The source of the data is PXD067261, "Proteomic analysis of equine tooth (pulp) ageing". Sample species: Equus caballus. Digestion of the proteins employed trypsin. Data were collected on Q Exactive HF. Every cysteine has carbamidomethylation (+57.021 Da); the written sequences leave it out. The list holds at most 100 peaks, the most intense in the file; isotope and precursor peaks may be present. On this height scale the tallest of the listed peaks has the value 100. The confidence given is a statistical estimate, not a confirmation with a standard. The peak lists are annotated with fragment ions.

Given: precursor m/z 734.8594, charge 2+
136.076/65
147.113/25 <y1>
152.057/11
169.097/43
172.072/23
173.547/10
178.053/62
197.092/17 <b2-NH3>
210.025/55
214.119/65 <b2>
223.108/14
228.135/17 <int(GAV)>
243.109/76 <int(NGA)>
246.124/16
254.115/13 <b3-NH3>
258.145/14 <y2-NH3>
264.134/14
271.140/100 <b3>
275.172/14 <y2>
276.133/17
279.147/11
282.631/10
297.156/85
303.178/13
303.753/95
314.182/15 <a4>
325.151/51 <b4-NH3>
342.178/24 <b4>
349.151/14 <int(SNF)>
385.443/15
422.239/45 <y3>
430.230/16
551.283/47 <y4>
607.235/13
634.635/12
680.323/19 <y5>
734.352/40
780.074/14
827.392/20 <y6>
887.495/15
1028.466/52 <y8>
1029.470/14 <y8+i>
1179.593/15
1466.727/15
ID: VNGAVSNFEEFQK - confident, 99%
Modifications: none | Molecular formula: C65H97N17O22 | Matched intensity: 48% | Residues the ladder does not order: V1-N2, S6-N7